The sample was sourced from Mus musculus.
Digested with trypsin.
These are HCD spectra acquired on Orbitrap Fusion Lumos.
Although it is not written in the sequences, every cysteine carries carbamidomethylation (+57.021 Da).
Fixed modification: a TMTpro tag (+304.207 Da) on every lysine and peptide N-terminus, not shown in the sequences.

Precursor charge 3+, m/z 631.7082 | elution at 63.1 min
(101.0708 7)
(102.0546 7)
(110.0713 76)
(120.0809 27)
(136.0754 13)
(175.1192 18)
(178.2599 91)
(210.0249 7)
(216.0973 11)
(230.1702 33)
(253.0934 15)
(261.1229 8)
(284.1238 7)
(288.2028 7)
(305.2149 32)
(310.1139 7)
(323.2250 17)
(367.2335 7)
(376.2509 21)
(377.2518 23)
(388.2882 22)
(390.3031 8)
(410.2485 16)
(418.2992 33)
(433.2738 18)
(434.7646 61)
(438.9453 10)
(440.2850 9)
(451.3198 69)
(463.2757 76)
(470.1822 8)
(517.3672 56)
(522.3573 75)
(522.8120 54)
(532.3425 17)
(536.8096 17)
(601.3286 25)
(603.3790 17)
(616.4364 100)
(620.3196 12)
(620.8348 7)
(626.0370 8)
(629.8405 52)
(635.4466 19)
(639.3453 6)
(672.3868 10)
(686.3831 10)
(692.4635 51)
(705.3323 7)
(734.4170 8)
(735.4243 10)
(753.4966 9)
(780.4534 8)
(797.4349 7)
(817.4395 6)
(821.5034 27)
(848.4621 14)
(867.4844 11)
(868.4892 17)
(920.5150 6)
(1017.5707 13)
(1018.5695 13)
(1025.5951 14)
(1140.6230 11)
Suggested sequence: LVVHDGFEGLAK
Probability: 99%
Could also be: none
Modified residues: only the fixed ones
Formula: C75[13C]14H143N17[15N]4O23
Monoisotopic mass: 1892.1017 Da
Share of listed intensity explained: 62%
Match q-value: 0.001
Organism: Mus musculus
Neutral mass: 1892.103 Da
Specificity: one end was not made by the enzyme
Residues whose order the peaks leave open: none
Peak labels: Imm-E (102.0546); Imm-H (110.0713); Imm-F (120.0809); internal HD (253.0934); cleaved tag (305.2149); internal HDG (310.1139); b4 2+ (377.2518); a1 (390.3031); b1 (418.2992); b5 2+ (434.7646); y1 (451.3198); b6 2+ (463.2757); b2 (517.3672); y2 (522.3573); b7 2+ (536.8096); b8 2+ (601.3286); b3 (616.4364); b9-H2O 2+ (620.8348); precursor-NH3 3+ (626.0370); b9 2+ (629.8405); y3 (635.4466); y9 2+ (639.3453); b10 2+ (686.3831); y4 (692.4635); b4 (753.4966); y5 (821.5034); y7 (1025.5951); y8 (1140.6230)